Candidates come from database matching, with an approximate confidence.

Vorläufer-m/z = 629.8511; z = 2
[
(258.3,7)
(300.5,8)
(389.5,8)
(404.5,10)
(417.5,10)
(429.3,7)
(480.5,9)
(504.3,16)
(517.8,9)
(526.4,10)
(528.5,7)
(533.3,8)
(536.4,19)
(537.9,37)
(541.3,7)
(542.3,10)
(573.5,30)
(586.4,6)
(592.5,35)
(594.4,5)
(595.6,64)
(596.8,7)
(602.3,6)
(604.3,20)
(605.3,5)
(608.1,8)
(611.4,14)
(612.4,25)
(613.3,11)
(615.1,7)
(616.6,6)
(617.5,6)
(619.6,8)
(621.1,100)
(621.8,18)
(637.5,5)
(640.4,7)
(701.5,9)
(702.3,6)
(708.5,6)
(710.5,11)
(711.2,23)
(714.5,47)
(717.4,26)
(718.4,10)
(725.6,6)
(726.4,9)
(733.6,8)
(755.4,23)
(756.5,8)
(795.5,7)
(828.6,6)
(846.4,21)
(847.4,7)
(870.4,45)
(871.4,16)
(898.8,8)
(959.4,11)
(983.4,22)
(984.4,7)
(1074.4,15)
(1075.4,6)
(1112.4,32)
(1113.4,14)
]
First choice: IADLELAEKEK - confident
Modifications: none
Formula: C55H95N13O20
Intensity explained: 42%
Cleavages seen: 9 of 10
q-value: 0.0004
Species: Bemisia tabaci
Annotation:
533.3	y4
604.3	y5
717.4	y6
846.4	y7
959.4	y8
480.5	y8++
1074.4	y9
537.9	y9++
573.5	y10++
542.3	b5
726.4	b7
983.4	b9
1112.4	b10
637.5	b6-H2O
708.5	b7-H2O
621.1	p-H2O++
605.3	y5 13C
718.4	y6 13C
847.4	y7 13C
984.4	b9 13C
1075.4	y9 13C
1113.4	b10 13C

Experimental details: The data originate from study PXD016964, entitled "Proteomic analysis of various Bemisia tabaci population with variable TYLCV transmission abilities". Source organism: Bemisia tabaci. Sample conditions: material: whole adult insects; medium: cotton seedlings. Proteins were proteolysed with trypsin. Tandem mass spectra were obtained on LTQ Orbitrap Velos. Expect fragment mass errors of up to 0.5 m/z.